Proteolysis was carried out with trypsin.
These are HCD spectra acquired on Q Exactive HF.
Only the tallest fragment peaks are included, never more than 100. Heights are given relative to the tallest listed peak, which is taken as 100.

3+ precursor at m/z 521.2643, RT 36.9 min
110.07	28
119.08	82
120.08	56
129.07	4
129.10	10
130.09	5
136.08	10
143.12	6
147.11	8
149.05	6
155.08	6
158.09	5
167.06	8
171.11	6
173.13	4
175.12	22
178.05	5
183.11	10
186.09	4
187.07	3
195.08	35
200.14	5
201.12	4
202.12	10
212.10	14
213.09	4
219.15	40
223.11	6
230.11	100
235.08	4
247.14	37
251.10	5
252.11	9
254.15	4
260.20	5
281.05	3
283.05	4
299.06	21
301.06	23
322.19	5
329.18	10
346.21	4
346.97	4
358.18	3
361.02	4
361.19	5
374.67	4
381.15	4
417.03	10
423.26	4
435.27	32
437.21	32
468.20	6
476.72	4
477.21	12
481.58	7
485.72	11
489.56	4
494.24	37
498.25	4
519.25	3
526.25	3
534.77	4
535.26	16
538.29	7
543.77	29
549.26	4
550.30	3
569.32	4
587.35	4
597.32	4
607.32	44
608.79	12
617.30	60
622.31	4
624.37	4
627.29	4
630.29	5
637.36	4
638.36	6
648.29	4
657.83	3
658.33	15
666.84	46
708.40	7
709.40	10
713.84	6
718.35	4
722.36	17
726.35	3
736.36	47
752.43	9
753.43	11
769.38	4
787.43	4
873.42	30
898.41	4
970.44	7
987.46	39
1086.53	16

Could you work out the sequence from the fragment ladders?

A neutral mass of 1560.771 Da follows from the precursor at m/z 521.2643 with charge 3+.

Start at 19.018 (water plus a proton) and follow the y series from the C-terminus:
y1 175.12: +156.10 = R
y2 322.19: +147.07 = F
y3 435.27: +113.08 = L/I
y4 550.30: +115.03 = D
y5 607.32: +57.02 = G
y6 736.36: +129.04 = E
y7 873.42: +137.06 = H
y8 987.46: +114.04 = N
y9 1086.53: +99.07 = V
End of the y ladder to MH+: 475.25 = a gap, left open

b ions, from the N-terminus, starting at a proton (1.007):
b2 230.11: +229.10 = tentatively Q + T, order unknown
b3 329.18: +99.07 = V

From b 329.18, y 1086.53 and the neutral mass: 147.08 = F

Together the steps give {229.10}VFVNHEGDLFR, with each open stretch written as its mass. Any L could be I.

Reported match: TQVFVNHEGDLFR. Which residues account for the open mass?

- TQ: calculated 229.106, observed 229.10
Peptide mass: 1560.768 Da (calculated).

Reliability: 99%
Peak identities:
m/z 110.07: imm. H
m/z 120.08: imm. F
m/z 158.09: y1-NH3+
m/z 175.12: y1+
m/z 187.07: EG internal
m/z 202.12: a2+
m/z 212.10: b2-H2O+
m/z 213.09: b2-NH3+
m/z 219.15: VF-CO internal
m/z 230.11: b2+
m/z 247.14: VF internal
m/z 252.11: NH internal
m/z 322.19: y2+
m/z 329.18: b3+
m/z 346.21: VFV internal
m/z 361.19: FVN internal
m/z 381.15: NHE internal
m/z 435.27: y3+
m/z 437.21: y7++
m/z 485.72: y8-NH3++
m/z 494.24: y8++
m/z 498.25: FVNH internal
m/z 534.77: y9-H2O++
m/z 535.26: y9-NH3++
m/z 543.77: y9++
m/z 550.30: y4+
m/z 607.32: y5+
m/z 608.79: y10-NH3++
m/z 617.30: y10++
m/z 657.83: y11-H2O++
m/z 658.33: y11-NH3++
m/z 666.84: y11++
m/z 718.35: y6-H2O+
m/z 722.36: y12-NH3++
m/z 736.36: y6+
m/z 873.42: y7+
m/z 970.44: y8-NH3+
m/z 987.46: y8+
m/z 1086.53: y9+